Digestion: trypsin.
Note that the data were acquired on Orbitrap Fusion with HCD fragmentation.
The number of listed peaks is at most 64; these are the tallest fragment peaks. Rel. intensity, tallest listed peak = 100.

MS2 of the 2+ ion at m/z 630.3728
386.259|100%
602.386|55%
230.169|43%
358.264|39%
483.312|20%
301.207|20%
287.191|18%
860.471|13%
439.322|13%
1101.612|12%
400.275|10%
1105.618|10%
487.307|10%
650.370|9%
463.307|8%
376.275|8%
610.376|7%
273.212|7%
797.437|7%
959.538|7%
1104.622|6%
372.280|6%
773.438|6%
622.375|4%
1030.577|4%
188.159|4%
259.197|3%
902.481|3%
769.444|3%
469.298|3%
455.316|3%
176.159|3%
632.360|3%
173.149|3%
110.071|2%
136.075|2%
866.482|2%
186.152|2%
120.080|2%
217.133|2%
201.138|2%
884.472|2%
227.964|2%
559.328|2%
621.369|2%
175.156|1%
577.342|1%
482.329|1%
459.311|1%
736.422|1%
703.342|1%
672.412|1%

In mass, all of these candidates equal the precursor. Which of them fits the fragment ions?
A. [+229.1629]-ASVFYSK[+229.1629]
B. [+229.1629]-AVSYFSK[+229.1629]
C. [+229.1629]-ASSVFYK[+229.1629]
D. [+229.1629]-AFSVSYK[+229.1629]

B
b and y ions that find a matching peak: 8 for A, 12 for B, 4 for C and 4 for D.

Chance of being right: 99%
What each peak is: 376.275 is y1, 463.307 is y2, 610.376 is y3, 773.438 is y4, 860.471 is y5, 959.538 is y6, 301.207 is b1, 400.275 is b2, 487.307 is b3, 650.370 is b4, 797.437 is b5, 884.472 is b6, 358.264 is y1-H2O, 469.298 is b3-H2O, 632.360 is b4-H2O, 273.212 is a1, 372.280 is a2, 459.311 is a3, 622.375 is a4, 769.444 is a5, 621.369 is parent-H2O^2, 120.080 is immonium F, 136.075 is immonium Y, 230.169 is whole tag